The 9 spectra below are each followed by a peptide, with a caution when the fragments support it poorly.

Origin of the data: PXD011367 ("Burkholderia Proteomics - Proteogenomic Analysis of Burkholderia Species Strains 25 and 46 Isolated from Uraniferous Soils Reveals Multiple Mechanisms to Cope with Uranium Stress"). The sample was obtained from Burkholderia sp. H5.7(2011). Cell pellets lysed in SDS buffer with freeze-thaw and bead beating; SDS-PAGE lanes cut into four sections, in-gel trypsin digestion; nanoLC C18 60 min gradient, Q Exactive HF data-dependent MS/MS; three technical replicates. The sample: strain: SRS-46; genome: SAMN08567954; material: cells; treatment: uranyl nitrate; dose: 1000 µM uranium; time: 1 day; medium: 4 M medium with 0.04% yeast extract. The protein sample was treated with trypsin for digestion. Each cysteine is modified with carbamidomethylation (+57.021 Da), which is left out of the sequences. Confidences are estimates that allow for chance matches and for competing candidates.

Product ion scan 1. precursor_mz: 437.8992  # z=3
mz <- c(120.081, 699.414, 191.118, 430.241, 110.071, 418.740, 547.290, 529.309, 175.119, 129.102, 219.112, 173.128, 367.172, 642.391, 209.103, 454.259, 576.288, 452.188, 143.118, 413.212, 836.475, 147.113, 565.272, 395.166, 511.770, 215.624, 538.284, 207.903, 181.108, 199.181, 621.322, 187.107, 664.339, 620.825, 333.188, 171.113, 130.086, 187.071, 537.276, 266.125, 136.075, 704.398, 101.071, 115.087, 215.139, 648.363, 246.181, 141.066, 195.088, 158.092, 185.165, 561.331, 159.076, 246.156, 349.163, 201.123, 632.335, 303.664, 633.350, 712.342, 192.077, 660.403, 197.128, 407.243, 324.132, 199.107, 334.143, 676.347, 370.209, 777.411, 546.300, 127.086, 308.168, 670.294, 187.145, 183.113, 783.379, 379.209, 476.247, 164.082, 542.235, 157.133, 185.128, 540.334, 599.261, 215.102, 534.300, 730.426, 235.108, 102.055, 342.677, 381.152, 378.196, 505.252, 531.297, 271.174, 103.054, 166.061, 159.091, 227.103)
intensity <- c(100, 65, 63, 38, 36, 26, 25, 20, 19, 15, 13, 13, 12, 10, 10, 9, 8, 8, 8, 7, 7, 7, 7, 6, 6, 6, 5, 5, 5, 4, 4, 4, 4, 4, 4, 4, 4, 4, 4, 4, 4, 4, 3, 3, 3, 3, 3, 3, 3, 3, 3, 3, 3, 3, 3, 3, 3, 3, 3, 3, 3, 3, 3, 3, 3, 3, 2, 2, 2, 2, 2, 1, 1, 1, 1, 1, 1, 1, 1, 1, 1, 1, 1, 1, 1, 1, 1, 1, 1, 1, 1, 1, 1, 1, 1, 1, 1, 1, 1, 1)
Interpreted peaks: -
Call: no confident match

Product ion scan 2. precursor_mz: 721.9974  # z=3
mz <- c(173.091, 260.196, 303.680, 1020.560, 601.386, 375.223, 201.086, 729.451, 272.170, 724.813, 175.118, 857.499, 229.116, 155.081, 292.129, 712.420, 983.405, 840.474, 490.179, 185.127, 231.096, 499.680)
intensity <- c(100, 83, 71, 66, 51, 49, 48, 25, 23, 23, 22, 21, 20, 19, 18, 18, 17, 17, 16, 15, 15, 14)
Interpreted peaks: -
Call: unknown

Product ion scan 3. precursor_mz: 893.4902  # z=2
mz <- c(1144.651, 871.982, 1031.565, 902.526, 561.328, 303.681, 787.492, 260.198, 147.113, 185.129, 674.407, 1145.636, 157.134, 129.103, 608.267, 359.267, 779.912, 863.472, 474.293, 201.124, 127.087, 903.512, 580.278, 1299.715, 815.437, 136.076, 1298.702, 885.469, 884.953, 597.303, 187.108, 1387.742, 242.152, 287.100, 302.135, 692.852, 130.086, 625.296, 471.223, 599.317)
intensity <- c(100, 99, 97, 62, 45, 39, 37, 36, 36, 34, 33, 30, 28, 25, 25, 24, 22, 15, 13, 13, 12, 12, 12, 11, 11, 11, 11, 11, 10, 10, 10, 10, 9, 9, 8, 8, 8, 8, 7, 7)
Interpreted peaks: -
Call: unknown

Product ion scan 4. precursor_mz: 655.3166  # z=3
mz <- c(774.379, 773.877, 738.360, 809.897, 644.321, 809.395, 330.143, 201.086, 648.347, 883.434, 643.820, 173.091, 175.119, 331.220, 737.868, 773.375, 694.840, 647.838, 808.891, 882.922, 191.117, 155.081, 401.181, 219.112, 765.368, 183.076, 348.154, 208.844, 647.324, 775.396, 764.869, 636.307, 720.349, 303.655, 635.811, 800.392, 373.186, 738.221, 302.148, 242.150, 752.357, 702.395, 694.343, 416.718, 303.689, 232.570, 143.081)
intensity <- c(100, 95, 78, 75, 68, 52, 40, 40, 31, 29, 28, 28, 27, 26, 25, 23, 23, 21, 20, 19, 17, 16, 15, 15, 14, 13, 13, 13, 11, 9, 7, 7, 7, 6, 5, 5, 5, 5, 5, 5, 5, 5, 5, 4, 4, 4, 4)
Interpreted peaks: -
Call: no reliable match

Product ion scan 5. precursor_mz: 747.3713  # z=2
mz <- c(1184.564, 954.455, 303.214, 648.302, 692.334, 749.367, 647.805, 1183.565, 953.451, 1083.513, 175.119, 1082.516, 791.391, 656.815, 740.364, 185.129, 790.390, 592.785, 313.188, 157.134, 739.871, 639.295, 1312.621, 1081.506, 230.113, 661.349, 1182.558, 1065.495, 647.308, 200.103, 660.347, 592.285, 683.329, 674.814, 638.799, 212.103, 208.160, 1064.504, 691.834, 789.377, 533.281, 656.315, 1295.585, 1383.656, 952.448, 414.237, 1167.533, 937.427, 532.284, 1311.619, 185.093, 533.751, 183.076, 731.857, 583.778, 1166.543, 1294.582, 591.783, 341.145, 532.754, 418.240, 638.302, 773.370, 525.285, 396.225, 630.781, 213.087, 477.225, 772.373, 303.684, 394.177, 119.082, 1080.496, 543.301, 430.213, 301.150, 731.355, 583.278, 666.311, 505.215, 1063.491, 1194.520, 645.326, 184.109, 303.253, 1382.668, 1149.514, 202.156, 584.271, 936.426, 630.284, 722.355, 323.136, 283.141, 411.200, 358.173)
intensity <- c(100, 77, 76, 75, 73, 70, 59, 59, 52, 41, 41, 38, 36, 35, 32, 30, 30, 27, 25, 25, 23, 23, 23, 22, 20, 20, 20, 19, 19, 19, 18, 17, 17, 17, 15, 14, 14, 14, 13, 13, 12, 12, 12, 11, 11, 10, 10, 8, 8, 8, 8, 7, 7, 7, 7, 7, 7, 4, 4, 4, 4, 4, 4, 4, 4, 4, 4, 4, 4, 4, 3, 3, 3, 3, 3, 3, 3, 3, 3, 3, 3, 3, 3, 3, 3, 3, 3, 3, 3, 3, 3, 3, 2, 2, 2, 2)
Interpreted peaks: -
Call: no peptide assigned

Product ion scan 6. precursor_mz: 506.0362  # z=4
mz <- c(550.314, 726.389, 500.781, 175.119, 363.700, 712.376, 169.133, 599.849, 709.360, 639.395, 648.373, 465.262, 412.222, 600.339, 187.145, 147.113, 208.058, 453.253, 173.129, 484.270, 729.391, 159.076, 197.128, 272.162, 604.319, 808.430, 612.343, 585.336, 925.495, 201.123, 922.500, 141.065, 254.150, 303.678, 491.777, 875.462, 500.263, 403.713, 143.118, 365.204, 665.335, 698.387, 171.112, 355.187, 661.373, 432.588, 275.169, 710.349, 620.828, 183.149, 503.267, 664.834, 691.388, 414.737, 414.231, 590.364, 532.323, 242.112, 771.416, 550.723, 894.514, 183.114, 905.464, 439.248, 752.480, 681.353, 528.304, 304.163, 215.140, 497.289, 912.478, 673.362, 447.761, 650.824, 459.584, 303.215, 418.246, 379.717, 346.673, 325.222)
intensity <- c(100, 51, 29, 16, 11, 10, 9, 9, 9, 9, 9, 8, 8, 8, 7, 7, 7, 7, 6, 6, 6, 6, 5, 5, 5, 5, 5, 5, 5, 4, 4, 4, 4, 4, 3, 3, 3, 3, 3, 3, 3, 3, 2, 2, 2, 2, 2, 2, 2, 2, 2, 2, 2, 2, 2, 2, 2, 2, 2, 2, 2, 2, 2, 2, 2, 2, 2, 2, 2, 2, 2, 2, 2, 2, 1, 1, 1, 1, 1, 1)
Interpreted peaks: -
Call: not identified

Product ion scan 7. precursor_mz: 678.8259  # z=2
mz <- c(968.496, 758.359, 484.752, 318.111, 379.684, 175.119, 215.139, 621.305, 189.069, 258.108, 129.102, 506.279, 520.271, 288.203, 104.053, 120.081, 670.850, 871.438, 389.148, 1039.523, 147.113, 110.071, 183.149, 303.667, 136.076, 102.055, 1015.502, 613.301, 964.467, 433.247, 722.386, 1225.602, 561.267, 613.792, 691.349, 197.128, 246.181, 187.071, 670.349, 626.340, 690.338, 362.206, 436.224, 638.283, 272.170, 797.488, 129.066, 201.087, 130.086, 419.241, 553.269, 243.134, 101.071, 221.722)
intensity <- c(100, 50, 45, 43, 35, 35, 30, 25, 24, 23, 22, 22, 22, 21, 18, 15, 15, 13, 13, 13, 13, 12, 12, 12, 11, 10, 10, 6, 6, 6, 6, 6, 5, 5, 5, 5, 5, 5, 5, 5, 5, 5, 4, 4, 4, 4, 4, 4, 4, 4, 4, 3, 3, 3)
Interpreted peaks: -
Call: no confident match

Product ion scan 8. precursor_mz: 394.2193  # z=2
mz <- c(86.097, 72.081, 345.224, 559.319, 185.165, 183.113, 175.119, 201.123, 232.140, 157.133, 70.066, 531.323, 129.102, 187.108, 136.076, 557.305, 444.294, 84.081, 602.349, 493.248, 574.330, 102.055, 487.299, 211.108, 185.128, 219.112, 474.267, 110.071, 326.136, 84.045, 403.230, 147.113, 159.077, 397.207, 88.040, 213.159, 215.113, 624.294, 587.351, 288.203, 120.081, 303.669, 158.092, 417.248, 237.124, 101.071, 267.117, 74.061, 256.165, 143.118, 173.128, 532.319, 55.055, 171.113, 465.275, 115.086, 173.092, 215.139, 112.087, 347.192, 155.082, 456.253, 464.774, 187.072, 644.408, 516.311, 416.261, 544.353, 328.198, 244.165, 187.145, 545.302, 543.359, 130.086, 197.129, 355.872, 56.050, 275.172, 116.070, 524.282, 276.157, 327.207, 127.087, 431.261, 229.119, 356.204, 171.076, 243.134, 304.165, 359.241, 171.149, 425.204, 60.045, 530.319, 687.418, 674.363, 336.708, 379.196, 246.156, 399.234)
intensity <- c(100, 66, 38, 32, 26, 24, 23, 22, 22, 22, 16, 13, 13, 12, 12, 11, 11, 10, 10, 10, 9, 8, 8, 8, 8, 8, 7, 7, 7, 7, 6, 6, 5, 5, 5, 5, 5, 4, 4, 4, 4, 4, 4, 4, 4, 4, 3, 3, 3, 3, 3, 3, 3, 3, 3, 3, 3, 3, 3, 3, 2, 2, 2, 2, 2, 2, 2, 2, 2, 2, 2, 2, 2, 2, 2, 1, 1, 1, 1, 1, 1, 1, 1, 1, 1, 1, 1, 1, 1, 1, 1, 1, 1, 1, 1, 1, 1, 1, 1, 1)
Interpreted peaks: -
Call: unknown

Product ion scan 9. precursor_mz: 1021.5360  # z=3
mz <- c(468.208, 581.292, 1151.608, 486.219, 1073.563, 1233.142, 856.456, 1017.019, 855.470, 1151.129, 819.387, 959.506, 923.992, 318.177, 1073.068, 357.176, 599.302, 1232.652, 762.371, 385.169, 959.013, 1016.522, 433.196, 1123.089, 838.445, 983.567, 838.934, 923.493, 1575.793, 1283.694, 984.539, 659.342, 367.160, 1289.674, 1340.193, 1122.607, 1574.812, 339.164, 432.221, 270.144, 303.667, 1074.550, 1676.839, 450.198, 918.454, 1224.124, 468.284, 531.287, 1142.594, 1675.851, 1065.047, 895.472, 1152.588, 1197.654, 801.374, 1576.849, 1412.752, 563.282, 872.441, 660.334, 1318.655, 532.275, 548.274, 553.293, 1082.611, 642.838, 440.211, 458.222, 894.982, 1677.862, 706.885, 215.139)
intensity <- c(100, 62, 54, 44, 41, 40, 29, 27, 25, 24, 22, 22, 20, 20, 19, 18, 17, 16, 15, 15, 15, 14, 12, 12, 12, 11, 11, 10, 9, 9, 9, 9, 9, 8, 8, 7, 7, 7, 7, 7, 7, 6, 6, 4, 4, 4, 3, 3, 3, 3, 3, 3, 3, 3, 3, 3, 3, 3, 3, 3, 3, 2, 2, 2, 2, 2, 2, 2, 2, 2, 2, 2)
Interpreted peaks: -
Call: none found